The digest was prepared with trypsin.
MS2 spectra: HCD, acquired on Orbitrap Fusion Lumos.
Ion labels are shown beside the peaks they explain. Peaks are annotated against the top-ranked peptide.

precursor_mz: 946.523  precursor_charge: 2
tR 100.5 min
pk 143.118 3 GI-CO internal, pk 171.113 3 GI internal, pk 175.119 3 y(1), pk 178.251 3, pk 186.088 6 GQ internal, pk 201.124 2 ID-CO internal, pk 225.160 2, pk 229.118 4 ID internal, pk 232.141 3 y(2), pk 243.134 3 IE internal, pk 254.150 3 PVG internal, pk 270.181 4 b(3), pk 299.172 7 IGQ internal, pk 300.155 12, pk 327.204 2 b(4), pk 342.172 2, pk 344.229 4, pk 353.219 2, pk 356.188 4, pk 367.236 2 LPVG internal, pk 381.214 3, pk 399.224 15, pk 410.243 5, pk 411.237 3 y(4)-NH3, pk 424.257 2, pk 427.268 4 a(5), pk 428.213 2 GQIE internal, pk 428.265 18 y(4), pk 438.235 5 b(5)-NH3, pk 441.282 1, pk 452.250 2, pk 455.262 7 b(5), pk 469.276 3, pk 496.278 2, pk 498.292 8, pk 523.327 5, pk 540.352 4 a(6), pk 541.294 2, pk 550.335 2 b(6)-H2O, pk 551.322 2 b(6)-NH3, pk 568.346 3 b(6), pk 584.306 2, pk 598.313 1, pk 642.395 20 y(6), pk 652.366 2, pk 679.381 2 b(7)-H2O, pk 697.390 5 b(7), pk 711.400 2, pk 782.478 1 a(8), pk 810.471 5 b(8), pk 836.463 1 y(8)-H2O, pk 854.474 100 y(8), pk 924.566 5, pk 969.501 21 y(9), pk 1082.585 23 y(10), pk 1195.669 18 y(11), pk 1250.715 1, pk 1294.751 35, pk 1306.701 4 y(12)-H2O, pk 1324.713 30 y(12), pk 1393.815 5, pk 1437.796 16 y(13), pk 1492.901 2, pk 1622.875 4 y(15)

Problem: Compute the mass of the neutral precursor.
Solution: 1891.031 Da, obtained as 2 × (m/z − 1.00728).

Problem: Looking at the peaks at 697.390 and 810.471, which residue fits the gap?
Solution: The gap is 113.081, which matches leucine or isoleucine (L/I), residue mass 113.084.

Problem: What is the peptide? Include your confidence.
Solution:
- VGIGQIEIIDPDTLPVGR: 0.90

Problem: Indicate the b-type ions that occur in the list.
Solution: b3, b4, b5, b6, b7 and b8.

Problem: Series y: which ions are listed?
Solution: y1, y2, y4, y6, y8, y9, y10, y11, y12, y13 and y15.

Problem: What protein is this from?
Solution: inorganic diphosphatase (Moth_2414, Q2RFU3), residues 341 to 358; it is shared, with other genes numbering 1.